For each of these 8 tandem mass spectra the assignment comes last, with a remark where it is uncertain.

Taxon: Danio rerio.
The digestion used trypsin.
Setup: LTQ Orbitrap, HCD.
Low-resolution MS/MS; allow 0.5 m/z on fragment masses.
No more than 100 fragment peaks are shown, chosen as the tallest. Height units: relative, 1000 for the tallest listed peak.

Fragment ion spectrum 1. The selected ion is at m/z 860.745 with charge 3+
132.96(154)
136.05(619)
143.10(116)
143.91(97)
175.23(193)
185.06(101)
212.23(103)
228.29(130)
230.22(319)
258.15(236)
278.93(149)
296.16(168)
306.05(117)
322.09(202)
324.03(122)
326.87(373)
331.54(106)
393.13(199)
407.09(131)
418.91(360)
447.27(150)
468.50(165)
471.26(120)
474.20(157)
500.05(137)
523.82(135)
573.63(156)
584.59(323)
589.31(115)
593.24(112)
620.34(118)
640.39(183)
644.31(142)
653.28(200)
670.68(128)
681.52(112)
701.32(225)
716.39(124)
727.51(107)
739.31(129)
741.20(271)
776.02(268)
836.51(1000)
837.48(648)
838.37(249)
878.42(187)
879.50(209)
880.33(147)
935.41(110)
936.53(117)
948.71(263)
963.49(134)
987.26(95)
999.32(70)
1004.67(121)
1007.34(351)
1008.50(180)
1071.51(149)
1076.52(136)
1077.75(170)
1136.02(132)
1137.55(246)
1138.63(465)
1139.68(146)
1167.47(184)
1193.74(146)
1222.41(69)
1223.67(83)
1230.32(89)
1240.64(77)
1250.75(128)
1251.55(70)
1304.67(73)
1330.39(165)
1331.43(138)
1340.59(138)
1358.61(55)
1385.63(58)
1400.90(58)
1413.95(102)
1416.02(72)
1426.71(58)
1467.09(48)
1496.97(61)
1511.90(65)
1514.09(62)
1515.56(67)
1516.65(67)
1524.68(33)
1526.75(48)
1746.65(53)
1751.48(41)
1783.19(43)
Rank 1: [+42.0106]-KSVDDYQEC[+57.0215]YLAMVPSHAVVAR
Confidence in the match: about even, 60%
Observed mass: 2579.213 Da
Fragment annotation:
ion	m/z
y(1)	175.23
y(6)^2+	326.87
y(7)	739.31
y(8)	836.51
y(8)^2+	418.91
y(9)	935.41
y(9)^2+	468.50
y(11)	1137.55
y(12)	1250.75
b(2)	258.15
b(7)	878.42
b(8)	1007.34
b(9)	1167.47
b(9)^2+	584.59
b(10)	1330.39
a(1)	143.10
a(2)	230.22
immonium Y	136.05
y(8) isotope	837.48
b(8) isotope	1008.50
y(12) isotope	1251.55
b(10) isotope	1331.43

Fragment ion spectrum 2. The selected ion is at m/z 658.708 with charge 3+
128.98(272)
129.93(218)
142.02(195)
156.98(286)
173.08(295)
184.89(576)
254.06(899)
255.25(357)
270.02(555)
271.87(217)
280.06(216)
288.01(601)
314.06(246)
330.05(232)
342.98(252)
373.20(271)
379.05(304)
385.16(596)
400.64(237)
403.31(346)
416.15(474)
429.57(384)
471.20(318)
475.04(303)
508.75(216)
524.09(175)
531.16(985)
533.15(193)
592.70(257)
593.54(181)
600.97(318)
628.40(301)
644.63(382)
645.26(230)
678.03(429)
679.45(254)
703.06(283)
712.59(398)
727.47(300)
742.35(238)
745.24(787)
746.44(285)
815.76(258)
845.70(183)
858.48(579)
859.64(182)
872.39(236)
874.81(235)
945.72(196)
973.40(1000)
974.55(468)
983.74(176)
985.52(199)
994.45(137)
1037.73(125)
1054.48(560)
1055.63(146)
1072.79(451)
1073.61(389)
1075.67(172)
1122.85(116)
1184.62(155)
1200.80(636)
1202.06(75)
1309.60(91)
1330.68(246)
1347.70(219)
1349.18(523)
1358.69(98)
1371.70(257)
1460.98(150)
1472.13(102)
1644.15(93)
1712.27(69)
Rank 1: GAPSSLLFQVDLTLDRLK selected as M+1
Confidence in the match: almost certain, 99%
Intensity explained: 35%
Bond coverage: 12 of 17
Protein: Integrin alpha V (itgav, Q3LTM3)
Observed mass: 1973.102 Da (M+1 peak)
Residues the ladder does not order: G1-A2, S5-L6, T13-L14, R16-K18
Fragment annotation:
ion	m/z
y(3)	416.15
y(4)	531.16
y(6)	745.24
y(6)^2+	373.20
y(7)	858.48
y(8)	973.40
y(9)	1072.79
y(10)	1200.80
y(10)^2+	600.97
y(11)	1347.70
y(12)	1460.98
y(15)^2+	874.81
b(2)	128.98
b(4)^2+	156.98
y(11)-17	1330.68
y(6) isotope	746.44
y(7) isotope	859.64
y(8) isotope	974.55
y(9) isotope	1073.61

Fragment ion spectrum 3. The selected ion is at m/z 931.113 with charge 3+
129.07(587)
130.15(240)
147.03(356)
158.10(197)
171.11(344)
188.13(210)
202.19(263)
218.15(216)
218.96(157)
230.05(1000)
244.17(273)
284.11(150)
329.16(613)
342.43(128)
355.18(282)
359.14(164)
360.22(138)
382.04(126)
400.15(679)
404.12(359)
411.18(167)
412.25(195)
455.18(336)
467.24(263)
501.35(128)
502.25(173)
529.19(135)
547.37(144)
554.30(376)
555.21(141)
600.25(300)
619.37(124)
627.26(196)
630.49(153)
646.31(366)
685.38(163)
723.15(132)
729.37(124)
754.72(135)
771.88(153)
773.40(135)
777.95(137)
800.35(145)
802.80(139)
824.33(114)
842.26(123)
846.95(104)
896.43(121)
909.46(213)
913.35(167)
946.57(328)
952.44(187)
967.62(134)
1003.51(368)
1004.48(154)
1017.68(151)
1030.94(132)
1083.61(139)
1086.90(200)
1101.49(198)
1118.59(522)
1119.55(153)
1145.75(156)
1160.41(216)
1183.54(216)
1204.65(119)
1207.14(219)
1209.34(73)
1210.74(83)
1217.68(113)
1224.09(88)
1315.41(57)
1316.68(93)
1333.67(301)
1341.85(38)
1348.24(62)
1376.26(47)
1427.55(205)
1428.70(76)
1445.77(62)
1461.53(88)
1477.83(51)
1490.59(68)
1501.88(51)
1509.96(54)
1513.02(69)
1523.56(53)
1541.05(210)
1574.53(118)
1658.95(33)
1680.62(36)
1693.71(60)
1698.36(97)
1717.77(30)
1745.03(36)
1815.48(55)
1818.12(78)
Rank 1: [+57.0215]-GDVAFVKDQTVIQNTDGNNNEAWAK
Confidence in the match: more likely than not, 75%
Observed mass: 2790.317 Da
Fragment annotation:
ion	m/z
y(1)	147.03
y(2)	218.15
y(3)	404.12
y(8)	946.57
y(9)	1003.51
y(9)^2+	502.25
y(12)	1333.67
y(13)	1461.53
y(17)^2+	952.44
b(2)	230.05
b(3)	329.16
b(4)	400.15
b(5)	547.37
b(6)	646.31
b(10)	1118.59
b(11)	1217.68
y(1)-18	129.07
b(5)-18	529.19
b(14)-18^2+	777.95
b(10)-17 or y(10)-17	1101.49
y(9) isotope	1004.48
b(10) isotope	1119.55

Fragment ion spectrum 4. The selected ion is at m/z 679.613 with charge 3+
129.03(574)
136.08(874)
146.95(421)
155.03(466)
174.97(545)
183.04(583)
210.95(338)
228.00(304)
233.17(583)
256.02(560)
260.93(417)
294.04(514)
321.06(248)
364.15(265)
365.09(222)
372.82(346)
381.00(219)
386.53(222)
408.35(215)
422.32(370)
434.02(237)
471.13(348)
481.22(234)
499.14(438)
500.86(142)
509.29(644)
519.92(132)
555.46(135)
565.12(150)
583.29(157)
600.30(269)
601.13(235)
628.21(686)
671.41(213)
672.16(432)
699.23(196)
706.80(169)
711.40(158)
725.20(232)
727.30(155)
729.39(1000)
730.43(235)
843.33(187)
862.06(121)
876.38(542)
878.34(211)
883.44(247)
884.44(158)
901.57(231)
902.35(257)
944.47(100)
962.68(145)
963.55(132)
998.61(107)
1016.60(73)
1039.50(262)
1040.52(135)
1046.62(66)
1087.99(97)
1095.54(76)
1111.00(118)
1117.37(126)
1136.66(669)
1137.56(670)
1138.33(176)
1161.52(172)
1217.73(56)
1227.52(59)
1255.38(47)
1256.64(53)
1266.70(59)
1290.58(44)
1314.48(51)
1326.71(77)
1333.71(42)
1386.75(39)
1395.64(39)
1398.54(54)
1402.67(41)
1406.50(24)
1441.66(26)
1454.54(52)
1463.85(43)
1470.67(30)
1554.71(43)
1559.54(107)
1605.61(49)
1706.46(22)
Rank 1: [+42.0106]-C[+57.0215]AC[+57.0215]SNHEPYFGYSGAFK
Confidence in the match: more likely than not, 80%
Observed mass: 2035.817 Da
Fragment annotation:
ion	m/z
y(1)	146.95
y(2)	294.04
y(3)^2+	183.04
y(4)	422.32
y(5)	509.29
y(6)	672.16
y(7)	729.39
y(8)	876.38
y(9)	1039.50
y(10)	1136.66
y(12)	1402.67
b(3)	434.02
b(6)^2+	386.53
b(9)	1161.52
y(1)-18	129.03
y(7)-18	711.40
b(2)-18	256.02
b(10)-18	1290.58
a(1)	174.97
immonium Y	136.08
y(7) isotope	730.43
y(9) isotope	1040.52

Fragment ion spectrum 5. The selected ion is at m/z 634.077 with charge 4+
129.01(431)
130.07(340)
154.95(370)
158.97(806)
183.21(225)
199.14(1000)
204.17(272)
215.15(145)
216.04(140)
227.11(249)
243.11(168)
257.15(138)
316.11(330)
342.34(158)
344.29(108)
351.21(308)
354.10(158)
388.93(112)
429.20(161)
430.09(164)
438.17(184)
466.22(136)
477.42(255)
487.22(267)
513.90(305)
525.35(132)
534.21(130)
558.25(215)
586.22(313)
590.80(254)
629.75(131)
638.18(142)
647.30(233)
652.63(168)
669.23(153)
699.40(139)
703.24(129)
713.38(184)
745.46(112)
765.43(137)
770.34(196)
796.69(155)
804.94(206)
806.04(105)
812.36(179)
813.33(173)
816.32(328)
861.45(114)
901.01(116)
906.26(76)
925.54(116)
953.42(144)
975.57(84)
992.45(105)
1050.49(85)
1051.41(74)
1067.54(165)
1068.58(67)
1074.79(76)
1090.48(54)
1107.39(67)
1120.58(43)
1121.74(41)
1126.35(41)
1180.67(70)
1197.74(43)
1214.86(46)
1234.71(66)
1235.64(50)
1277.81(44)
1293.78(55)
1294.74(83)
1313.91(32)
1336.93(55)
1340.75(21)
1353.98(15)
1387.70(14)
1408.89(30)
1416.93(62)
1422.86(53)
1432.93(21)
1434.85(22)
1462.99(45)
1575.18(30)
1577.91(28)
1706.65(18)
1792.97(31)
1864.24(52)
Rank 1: [+26.0157]-TVGGKEDVIWELLNHAQEHFGK
Confidence in the match: more likely than not, 75%
Observed mass: 2532.279 Da
Fragment annotation:
ion	m/z
y(2)	204.17
y(3)	351.21
y(6)	745.46
y(7)	816.32
y(8)	953.42
y(8)^2+	477.42
y(9)	1067.54
y(9)^2+	534.21
y(10)	1180.67
y(10)^2+	590.80
y(11)	1293.78
y(11)^2+	647.30
y(12)	1422.86
y(13)^2+	804.94
y(14)^2+	861.45
b(2)	227.11
b(7)	713.38
b(8)	812.36
b(9)	925.54
y(1)-18	129.01
y(9)-17	1050.49
a(2)	199.14
p-18^4+	629.75
immonium W	158.97
y(9) isotope	1068.58

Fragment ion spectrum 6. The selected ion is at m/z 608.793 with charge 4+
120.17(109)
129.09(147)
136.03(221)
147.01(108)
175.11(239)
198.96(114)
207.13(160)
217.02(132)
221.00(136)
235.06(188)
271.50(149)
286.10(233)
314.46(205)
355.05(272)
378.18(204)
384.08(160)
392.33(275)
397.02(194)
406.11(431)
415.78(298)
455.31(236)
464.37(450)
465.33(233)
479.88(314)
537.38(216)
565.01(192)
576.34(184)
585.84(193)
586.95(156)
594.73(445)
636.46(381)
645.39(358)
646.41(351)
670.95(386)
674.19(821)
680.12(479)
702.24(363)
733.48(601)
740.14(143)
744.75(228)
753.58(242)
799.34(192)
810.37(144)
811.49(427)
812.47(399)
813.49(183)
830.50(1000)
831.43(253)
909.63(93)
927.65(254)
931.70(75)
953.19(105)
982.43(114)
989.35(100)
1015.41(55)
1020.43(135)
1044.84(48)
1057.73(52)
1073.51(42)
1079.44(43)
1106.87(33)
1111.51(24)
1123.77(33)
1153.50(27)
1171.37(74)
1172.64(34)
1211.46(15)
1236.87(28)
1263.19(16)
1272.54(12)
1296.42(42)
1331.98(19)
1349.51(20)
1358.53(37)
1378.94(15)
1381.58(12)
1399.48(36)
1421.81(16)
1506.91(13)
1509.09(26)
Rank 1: [+42.0106]-NRDFVHFDDTSEPPTETVRK
Confidence in the match: less likely, 30%
Observed mass: 2431.143 Da
Fragment annotation:
ion	m/z
y(1)	147.01
y(6)	733.48
y(7)	830.50
y(8)	927.65
y(8)^2+	464.37
b(5)	674.19
b(6)^2+	406.11
b(7)^2+	479.88
b(8)	1073.51
b(8)^2+	537.38
b(9)^2+	594.73
b(10)^2+	645.39
b(12)^2+	753.58
y(8)-18	909.63
b(10)-18^2+	636.46
b(11)-18	1358.53
a(1) or y(1)-18	129.09
y(11)^3+ or y(7)^2+	415.78
b(11)-18^2+ or y(12)^2+	680.12
b(12)-18^2+ or b(12)-17^2+	744.75
b(6) or y(14)^2+	811.49
immonium F	120.17
y(7) isotope	831.43

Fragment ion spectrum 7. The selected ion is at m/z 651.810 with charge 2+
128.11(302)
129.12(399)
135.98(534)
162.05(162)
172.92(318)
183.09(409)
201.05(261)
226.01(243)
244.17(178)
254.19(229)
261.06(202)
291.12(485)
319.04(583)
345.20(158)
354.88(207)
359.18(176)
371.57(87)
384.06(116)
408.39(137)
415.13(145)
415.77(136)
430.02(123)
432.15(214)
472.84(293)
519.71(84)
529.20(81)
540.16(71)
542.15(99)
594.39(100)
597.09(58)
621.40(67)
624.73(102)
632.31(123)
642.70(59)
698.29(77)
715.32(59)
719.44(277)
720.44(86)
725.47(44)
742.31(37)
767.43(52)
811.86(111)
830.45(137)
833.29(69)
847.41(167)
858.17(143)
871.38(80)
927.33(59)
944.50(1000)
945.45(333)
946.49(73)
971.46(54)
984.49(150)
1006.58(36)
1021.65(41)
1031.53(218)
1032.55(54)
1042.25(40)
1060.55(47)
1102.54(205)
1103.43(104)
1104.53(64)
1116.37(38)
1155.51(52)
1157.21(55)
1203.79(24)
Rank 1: [+26.0157]-YEIEHC[+57.0215]LANK
Confidence in the match: highly likely, 85%
Intensity explained: 32%
Bond coverage: 7 of 9
Protein: Alpha-2-macroglobulin (A2M, Q7SIH1)
Observed mass: 1301.605 Da
Residues the ladder does not order: Y1-E2, N9-K10
Fragment annotation:
ion	m/z
y(2)	261.06
y(6)	742.31
y(6)^2+	371.57
y(7)	871.38
y(8)	984.49
b(2)	319.04
b(3)	432.15
b(5)	698.29
b(6)	858.17
b(7)	971.46
b(8)	1042.25
y(1)-18	129.12
y(2)-17	244.17
y(6)-17	725.47
a(1)	162.05
a(2)	291.12
p-18^2+	642.70
immonium Y	135.98

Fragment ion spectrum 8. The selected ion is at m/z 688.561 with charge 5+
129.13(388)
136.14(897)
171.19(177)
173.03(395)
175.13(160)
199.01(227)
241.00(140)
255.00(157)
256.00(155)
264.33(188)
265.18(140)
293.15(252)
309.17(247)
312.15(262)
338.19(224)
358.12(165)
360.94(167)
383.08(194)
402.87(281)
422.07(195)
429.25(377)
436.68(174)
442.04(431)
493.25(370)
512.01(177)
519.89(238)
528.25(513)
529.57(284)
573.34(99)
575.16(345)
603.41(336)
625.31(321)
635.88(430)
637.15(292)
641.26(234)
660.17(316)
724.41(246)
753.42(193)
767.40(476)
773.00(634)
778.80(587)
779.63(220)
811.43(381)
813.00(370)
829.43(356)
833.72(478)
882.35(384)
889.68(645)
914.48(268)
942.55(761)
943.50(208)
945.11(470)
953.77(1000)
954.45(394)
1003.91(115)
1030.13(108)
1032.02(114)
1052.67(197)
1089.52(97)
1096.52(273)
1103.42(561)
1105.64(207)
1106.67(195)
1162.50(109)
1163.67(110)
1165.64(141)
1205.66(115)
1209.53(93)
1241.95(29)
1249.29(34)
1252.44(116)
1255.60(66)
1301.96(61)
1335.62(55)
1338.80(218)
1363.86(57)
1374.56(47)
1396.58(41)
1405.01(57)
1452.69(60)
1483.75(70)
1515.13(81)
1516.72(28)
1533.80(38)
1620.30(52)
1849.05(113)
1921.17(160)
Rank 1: [+42.0106]-RTEVLTSLYEEAVKEDNTIHWTRPQKPR
Confidence in the match: more likely than not, 75%
Observed mass: 3437.769 Da
Fragment annotation:
ion	m/z
y(1)	175.13
y(5)	625.31
y(7)	882.35
y(9)	1205.66
y(9)^2+	603.41
y(14)^2+	889.68
y(18)^2+	1103.42
y(19)^3+	778.80
y(20)^2+	1249.29
b(1)	199.01
b(3)	429.25
b(5)	641.26
b(7)	829.43
b(8)	942.55
b(9)	1105.64
b(6)-18	724.41
b(7)-18	811.43
a(1)	171.19
a(8)	914.48
a(11)	1335.62
b(4) or y(4)	528.25
b(13)^2+ or y(12)^2+	767.40
y(15)^2+ or b(16)^2+	953.77
immonium Y	136.14
b(8) isotope	943.50